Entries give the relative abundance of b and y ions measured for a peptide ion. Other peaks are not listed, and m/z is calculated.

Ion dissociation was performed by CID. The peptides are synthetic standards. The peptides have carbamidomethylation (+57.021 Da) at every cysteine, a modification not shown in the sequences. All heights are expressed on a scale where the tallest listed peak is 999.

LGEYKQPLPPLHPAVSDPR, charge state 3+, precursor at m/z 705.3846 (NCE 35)
237.619 1 y4^2
272.172 186 y2
296.160 1 b5^2
300.155 2 b3
360.190 1 b6^2
371.198 1 y7^2
387.199 1 y3
408.716 1 b7^2
463.219 5 b4
465.258 1 b8^2
474.231 1 y4
496.270 1 y9^2
562.311 1 b10^2
573.299 2 y5
591.314 8 b5
593.322 10 y11^2
644.336 3 y6
649.864 1 y12^2
687.382 46 b12^2
698.391 2 y13^2
719.372 11 b6
741.389 11 y7
762.420 2 y14^2
771.427 1 b14^2
816.425 2 b7
820.962 2 b15^2
826.468 2 y15^2
864.478 1 b16^2
921.991 999 b17^2
929.509 18 b8
970.517 1 b18^2
991.532 1 y9
1026.562 1 b9
1088.585 2 y10
1123.615 1 b10
1185.637 1 y11
1236.699 3 b11
1298.722 1 y12
1373.758 2 b12
1395.774 1 y13

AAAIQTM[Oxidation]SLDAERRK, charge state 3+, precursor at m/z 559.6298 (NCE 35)
214.119 130 b3
230.161 16 y3^2
303.214 1 y2
327.203 98 b4
330.201 58 y5^2
387.714 16 y6^2
444.257 10 y7^2
455.261 33 b5
459.315 9 y3
487.773 41 y8^2
611.814 398 y10^2
659.395 22 y5
675.843 999 y11^2
687.838 2 b13^2
703.344 6 b7
732.385 470 y12^2
765.888 11 b14^2
767.904 650 y13^2
774.422 32 y6
790.376 1 b8
803.422 45 y14^2
903.460 4 b9
1018.487 11 b10
1218.567 4 b12
1222.621 1 y10

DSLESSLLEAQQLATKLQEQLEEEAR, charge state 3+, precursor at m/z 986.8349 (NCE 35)
316.150 21 b3
375.199 37 y3
437.717 11 y7^2
445.193 49 b4
504.241 182 y4
532.225 16 b5
619.257 33 b6
622.810 41 y10^2
633.284 187 y5
686.857 175 y11^2
732.341 132 b7
737.381 182 y12^2
746.368 183 y6
772.899 177 y13^2
829.441 87 y14^2
845.425 219 b8
857.947 431 b16^2
874.427 237 y7
893.471 72 y15^2
914.489 237 b17^2
957.500 322 y16^2
978.518 11 b18^2
993.019 20 y17^2
1003.469 366 y8
1043.039 311 b19^2
1045.505 142 b10
1057.540 666 y18^2
1107.068 265 b20^2
1114.082 999 y19^2
1131.528 332 y9
1163.610 379 b21^2
1228.132 320 b22^2
1244.612 65 y10
1292.653 164 b23^2
1301.622 90 b12
1322.177 179 y23^2
1372.707 31 y11
1392.693 242 b25^2
1414.706 104 b13
1473.754 62 y12
1485.743 49 b14
1586.791 105 b15
1714.886 44 b16
1827.970 33 b17
1956.028 7 b18

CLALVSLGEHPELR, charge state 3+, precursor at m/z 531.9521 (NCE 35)
175.119 7 y1
209.126 3 y3^2
274.122 81 b2
288.203 14 y2
326.182 17 y5^2
345.159 158 b3
390.704 6 y6^2
417.246 9 y3
419.214 48 y7^2
458.243 53 b4
475.756 48 y8^2
514.298 184 y4
519.272 166 y9^2
557.312 24 b5
568.807 389 y10^2
589.305 5 b11^2
625.349 190 y11^2
644.344 10 b6
651.357 39 y5
653.827 9 b12^2
660.867 999 y12^2
710.369 7 b13^2
717.409 32 y13^2
757.428 5 b7
780.400 10 y6
814.449 2 b8
837.421 31 y7
943.492 2 b9
950.505 7 y8
1037.537 9 y9
1080.551 1 b10
1136.606 1 y10
1177.603 1 b11

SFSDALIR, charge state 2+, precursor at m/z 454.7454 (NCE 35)
175.119 37 y1
235.108 324 b2
236.666 1 y4^2
288.203 75 y2
294.179 4 y5^2
322.140 46 b3
337.695 9 y6^2
401.287 71 y3
411.229 18 y7^2
437.167 54 b4
472.324 52 y4
508.204 29 b5
587.351 77 y5
621.288 45 b6
674.383 999 y6
734.372 40 b7
821.452 1 y7

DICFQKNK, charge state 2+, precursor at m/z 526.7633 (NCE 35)
229.118 65 b2
259.158 4 y4^2
261.156 86 y2
332.692 2 y5^2
389.149 177 b3
389.251 177 y3
396.689 1 b6^2
412.708 717 y6^2
453.711 2 b7^2
469.250 999 y7^2
517.309 152 y4
536.217 26 b4
664.276 293 b5
664.378 293 y5
792.371 14 b6
824.408 370 y6
906.414 64 b7
937.492 1 y7

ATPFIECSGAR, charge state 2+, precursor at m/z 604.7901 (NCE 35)
173.092 1 b2
175.119 1 y1
246.156 6 y2
270.145 2 b3
303.178 11 y3
340.145 1 y6^2
390.210 11 y4
396.687 1 y7^2
417.213 7 b4
470.221 1 y8^2
518.748 999 y9^2
530.297 30 b5
550.240 21 y5
569.271 7 y10^2
659.340 12 b6
679.283 57 y6
792.367 26 y7
819.371 11 b7
906.403 7 b8
939.435 7 y8
963.424 6 b9
1034.461 5 b10
1036.488 46 y9

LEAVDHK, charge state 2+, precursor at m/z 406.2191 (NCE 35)
147.113 34 y1
243.134 459 b2
284.172 156 y2
285.156 48 y5^2
314.171 134 b3
333.166 16 b6^2
349.677 158 y6^2
399.199 79 y3
413.239 11 b4
498.267 108 y4
528.266 110 b5
569.304 999 y5
665.325 73 b6
698.347 105 y6

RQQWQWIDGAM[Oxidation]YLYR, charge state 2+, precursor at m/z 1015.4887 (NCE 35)
285.167 1 b2
338.182 2 y2
413.226 3 b3
445.215 1 y7^2
451.266 5 y3
502.729 1 y8^2
513.767 2 b7^2
559.271 1 y9^2
571.281 12 b8^2
599.305 13 b4
614.330 17 y4
635.310 5 b10^2
652.311 2 y10^2
708.828 6 b11^2
716.340 2 y11^2
727.363 17 b5
761.365 1 y5
790.359 7 b12^2
809.380 4 y12^2
832.402 3 y6
846.901 3 b13^2
873.409 3 y13^2
889.424 474 y7
913.443 16 b6
928.433 6 b14^2
937.438 3 y14^2
1004.451 12 y8
1026.527 28 b7
1117.535 6 y9
1141.554 999 b8
1198.575 7 b9
1269.612 17 b10
1303.614 7 y10
1416.648 10 b11
1431.673 3 y11
1579.711 5 b12
1617.752 5 y12
1692.795 7 b13
1745.810 5 y13
1855.858 20 b14
1873.869 13 y14

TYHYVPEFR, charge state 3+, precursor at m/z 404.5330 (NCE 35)
175.119 29 y1
201.592 11 b3^2
226.119 4 y3^2
274.645 999 y4^2
283.124 12 b4^2
322.187 89 y2
324.179 121 y5^2
332.658 490 b5^2
381.184 76 b6^2
405.711 2 y6^2
445.706 38 b7^2
451.230 70 y3
474.240 31 y7^2
548.283 700 y4
555.772 44 y8^2
565.241 40 b4
647.351 10 y5
664.309 260 b5

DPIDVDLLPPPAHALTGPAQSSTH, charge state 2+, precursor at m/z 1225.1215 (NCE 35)
344.156 2 y3
431.188 5 y4
441.198 17 b4
540.266 48 b5
559.247 4 y5
630.284 2 y6
639.315 2 y13^2
655.293 28 b6
690.862 4 b13^2
726.380 3 b14^2
727.337 16 y7
736.368 13 y15^2
768.377 112 b7
784.894 94 y16^2
833.446 5 b16^2
841.436 11 y17^2
881.461 269 b8
885.406 36 y9
910.483 6 b18^2
955.492 11 y19^2
978.514 28 b9
998.490 26 y10
1005.026 74 y20^2
1010.031 10 b20^2
1053.547 11 b21^2
1069.527 23 y11
1075.567 13 b10
1097.063 14 b22^2
1119.082 22 y22^2
1147.587 12 b23^2
1172.620 14 b11
1206.586 115 y12
1243.657 4 b12
1277.623 7 y13
1374.676 33 y14
1380.716 8 b13
1451.753 9 b14
1471.729 60 y15
1564.837 25 b15
1568.782 999 y16
1665.885 20 b16
1681.866 41 y17
1722.906 12 b17
1794.950 20 y18
1890.996 4 b19
1909.977 9 y19

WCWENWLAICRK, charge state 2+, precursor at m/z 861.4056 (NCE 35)
303.214 65 y2
347.117 279 b2
463.245 406 y3
533.197 98 b3
576.329 483 y4
595.311 43 y9^2
647.366 999 y5
662.239 123 b4
688.351 631 y10^2
760.450 817 y6
768.366 573 y11^2
776.282 127 b5
788.353 116 b11^2
946.529 468 y7
962.361 119 b6
1060.572 652 y8
1075.445 113 b7
1146.483 88 b8
1189.615 382 y9
1259.567 73 b9
1375.694 534 y10
1419.597 17 b10
1535.725 18 y11
1575.698 39 b11